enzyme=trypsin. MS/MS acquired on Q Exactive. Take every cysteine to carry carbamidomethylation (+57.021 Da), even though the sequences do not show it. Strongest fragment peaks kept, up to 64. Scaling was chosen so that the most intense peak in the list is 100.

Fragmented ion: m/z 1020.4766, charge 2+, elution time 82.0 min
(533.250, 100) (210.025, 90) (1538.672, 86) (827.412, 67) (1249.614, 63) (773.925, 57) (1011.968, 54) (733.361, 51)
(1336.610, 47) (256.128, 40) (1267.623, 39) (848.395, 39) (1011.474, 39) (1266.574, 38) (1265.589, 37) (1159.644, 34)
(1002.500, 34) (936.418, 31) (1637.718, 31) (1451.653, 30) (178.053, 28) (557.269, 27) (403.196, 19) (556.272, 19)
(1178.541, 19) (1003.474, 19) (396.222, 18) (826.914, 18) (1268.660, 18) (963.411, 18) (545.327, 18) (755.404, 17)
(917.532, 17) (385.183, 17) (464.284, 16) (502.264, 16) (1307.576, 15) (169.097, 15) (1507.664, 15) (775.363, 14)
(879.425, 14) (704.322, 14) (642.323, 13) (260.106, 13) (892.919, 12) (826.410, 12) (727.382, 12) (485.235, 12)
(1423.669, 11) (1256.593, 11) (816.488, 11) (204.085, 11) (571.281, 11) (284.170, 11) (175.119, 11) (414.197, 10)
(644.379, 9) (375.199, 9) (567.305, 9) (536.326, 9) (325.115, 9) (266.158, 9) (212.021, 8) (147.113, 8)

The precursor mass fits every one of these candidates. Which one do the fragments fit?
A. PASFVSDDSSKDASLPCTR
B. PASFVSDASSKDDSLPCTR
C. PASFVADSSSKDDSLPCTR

Candidate B. Matched b and y ions: 16 for A, 21 for B and 18 for C.

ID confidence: 99%
Peaks accounted for: 175.119: y1, 533.250: y4, 733.361: y6, 848.395: y7, 963.411: y8, 1178.541: y10, 1265.589: y11, 1336.610: y12, 1451.653: y13, 1538.672: y14, 1637.718: y15, 892.919: y16²⁺, 936.418: y17²⁺, 169.097: b2, 256.128: b3, 403.196: b4, 502.264: b5, 704.322: b7, 775.363: b8, 1307.576: b13, 1507.664: b15, 385.183: b4-H2O, 571.281: b6-H2O, 375.199: a4, 1011.474: parent-H2O²⁺, 1011.968: parent-NH3²⁺